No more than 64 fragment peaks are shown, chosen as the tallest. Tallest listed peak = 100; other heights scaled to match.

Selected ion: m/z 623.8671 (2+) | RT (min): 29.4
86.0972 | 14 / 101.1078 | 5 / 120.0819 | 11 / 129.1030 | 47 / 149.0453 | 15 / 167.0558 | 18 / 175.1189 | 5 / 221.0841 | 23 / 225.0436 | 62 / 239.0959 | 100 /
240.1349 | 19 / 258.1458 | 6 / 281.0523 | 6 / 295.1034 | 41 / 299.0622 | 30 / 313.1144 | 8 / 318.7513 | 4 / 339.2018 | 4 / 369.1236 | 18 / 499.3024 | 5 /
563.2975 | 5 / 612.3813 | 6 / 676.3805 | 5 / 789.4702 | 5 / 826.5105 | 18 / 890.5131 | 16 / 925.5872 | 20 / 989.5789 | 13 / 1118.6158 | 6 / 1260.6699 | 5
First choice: KEVTLILM[Oxidation]QR
Posterior probability: 99%
Competing matches: none close
Molecular formula: C54H99N15O16S; Calculated mass: 1245.7115 Da; Precursor error: +6.5 ppm; From protein: Small ribosomal subunit protein eS4 (rps4, P51405); Species: Dictyostelium discoideum; Precursor neutral mass: 1245.720 Da; Residues the ladder does not order: L7-Q9
Peaks accounted for: y8-CH4SO (925.5872), b2-H2O (240.1349), y7-CH4SO (826.5105), y7 (890.5131), immonium L/I (86.0972), y8 (989.5789), y9 (1118.6158), y5-CH4SO (612.3813), b2 (258.1458), a1 (101.1078), y5 (676.3805), y4-CH4SO (499.3024), y1 (175.1189), y6 (789.4702), y4 (563.2975), b3-H2O (339.2018)

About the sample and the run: This one is from Dictyostelium discoideum. The enzyme used for digestion was trypsin. Precursors were fragmented using HCD; instrument: Q Exactive.